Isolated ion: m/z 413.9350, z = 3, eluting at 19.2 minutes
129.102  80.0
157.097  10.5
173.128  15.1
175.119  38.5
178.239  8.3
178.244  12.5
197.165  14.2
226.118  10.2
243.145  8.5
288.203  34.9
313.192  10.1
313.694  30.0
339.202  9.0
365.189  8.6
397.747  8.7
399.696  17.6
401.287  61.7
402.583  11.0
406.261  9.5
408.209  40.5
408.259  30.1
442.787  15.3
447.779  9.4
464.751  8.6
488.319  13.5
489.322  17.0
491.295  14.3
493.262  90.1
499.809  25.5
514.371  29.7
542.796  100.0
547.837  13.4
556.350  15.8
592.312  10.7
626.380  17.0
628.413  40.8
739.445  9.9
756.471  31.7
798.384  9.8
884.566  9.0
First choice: KINKQNLILR (0.99)
Modifications: none
Calculated mass: 1238.7823 Da
Precursor error: +0.7 ppm
Cleavages seen: 9 of 9
Matched peaks:
mz,ion
175.119,y1
288.203,y2
401.287,y3
514.371,y4
628.413,y5
756.471,y6
884.566,y7
442.787,y7 2+
499.809,y8 2+
556.350,y9 2+
739.445,y6-NH3
491.295,y8-NH3 2+
547.837,y9-NH3 2+
339.202,b3-NH3
408.259,parent-NH3 3+

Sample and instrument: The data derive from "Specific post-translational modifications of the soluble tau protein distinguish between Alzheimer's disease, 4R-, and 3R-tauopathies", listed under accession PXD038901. The sample is from Homo sapiens. Sample conditions: material: post mortem brain cortex. Proteins were cut into peptides with trypsin. How were the spectra acquired? On Orbitrap Fusion Lumos, using HCD.